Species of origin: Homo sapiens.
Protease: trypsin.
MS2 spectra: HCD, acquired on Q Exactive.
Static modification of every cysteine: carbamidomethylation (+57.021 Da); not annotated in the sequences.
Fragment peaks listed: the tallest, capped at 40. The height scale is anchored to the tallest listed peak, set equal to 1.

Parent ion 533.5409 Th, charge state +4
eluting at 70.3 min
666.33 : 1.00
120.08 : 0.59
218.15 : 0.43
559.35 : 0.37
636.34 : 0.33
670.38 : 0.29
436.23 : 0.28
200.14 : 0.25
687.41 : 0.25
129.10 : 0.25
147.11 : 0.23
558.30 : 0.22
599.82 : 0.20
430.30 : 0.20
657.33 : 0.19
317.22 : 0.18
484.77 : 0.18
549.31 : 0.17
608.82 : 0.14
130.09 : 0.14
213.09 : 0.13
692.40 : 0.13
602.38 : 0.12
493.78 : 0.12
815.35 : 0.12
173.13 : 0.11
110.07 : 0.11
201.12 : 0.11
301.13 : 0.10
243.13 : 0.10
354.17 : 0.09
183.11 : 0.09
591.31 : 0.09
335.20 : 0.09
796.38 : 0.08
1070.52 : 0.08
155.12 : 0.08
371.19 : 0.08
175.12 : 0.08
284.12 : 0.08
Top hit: LRGKFPDATETDLQELVAK
Confidence in the match: 99%
Modifications: none | Chemical formula: C94H155N25O31 | Monoisotopic mass: 2130.1321 Da | Precursor error: +1.1 ppm | Share of listed intensity explained: 75% | Backbone bonds with an ion: 11 of 18 | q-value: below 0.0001 | Source protein: Vitamin D-binding protein (GC, Q3MHN5) | Protein positions: 425-443
Interpreted peaks: y1 = 147.11, y2 = 218.15, y3 = 317.22, y4 = 430.30, y5 = 559.35, y6 = 687.41, b5 = 602.38, b9++ = 493.78, b10++ = 558.30, b11++ = 608.82, b12++ = 666.33, y1-H2O = 129.10, y1-NH3 = 130.09, y2-H2O = 200.14, y2-NH3 = 201.12, y6-NH3 = 670.38, y6-H2O++ = 335.20, b9-H2O++ = 484.77, b11-H2O++ = 599.82, b12-H2O++ = 657.33, internal PD = 213.09, internal EL = 243.13, internal PDA = 284.12, internal LQE = 371.19, immonium F = 120.08